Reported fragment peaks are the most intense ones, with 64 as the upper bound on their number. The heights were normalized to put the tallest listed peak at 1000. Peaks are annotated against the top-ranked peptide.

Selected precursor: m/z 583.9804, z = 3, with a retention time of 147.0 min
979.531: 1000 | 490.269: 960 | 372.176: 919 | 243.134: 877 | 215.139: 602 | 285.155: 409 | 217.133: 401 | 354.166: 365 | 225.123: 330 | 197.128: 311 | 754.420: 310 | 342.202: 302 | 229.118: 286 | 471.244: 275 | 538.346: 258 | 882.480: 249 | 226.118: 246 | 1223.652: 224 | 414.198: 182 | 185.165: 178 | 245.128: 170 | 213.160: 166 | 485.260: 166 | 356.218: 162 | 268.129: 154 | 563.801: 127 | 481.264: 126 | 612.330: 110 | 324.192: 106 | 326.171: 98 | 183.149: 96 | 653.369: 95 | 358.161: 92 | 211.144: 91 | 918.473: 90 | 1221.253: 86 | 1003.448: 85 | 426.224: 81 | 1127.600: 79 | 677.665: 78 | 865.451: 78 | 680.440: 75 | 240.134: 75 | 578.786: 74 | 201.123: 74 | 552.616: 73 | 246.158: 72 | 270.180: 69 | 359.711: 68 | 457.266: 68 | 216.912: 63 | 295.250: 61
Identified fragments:
538.346 → y4
653.369 → y5 +D
754.420 → y6 +T
882.480 → y7 +Q
979.531 → y8 +P
490.269 → y8²⁺
563.801 → y9²⁺ +F
1223.652 → y10 +P
612.330 → y10²⁺
285.155 → b3 +NGI
414.198 → b4 +E
865.451 → y7-NH3
481.264 → y8-H2O²⁺
268.129 → b3-NH3
356.218 → internal-IEI
Possible sequences:
  NGIEIPFPQTDLHIR (confidence 99%)
Calculated mass: 1748.9210 Da | Precursor mass error: -0.9 ppm | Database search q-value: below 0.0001 | Taxon: Chlorobaculum tepidum | Neutral mass: 1748.919 Da | Order taken from the database: N1-I3, L12-R15

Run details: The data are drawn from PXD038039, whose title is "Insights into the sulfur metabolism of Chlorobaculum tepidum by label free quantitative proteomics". The biological source of the sample is Chlorobaculum tepidum TLS. The sample: material: whole cell lysate; time: 40 hours post incubation. The peptides come from proteins digested with trypsin. Fragmentation type: HCD.